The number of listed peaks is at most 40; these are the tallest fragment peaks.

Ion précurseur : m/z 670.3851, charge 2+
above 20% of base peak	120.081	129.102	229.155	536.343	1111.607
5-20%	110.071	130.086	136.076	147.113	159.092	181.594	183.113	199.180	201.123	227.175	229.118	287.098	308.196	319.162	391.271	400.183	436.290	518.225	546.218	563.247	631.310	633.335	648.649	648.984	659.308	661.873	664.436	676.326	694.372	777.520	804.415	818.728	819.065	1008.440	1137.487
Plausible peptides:
1. LDGNYLKPPIPL - 99%
Chemical formula: C64H102N14O17; Monoisotopic mass: 1338.7547 Da; Neutral mass: 1338.756 Da
Labelled peaks: immonium Y = 136.076, a(2) = 201.123, b(2) = 229.118, y(2) = 229.155, int DGN = 287.098, int PPI = 308.196, b(4) = 400.183, int LKPP = 436.290, y(5) = 536.343, b(5)-NH3 = 546.218, b(5) = 563.247, b(6)-NH3 = 659.308, precursor-NH3^2+ = 661.873, y(6) = 664.436, b(6) = 676.326, y(7) = 777.520, b(7) = 804.415, b(10) = 1111.607

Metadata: Taxonomy: Homo sapiens. The sample: material: sural nerve tissue, fresh frozen; extract: RIPA buffer then 8 M urea, Bullet Blender; dose: 10000 µg tissue. Digestion protease: trypsin. MS/MS on Orbitrap Eclipse, fragmentation by HCD.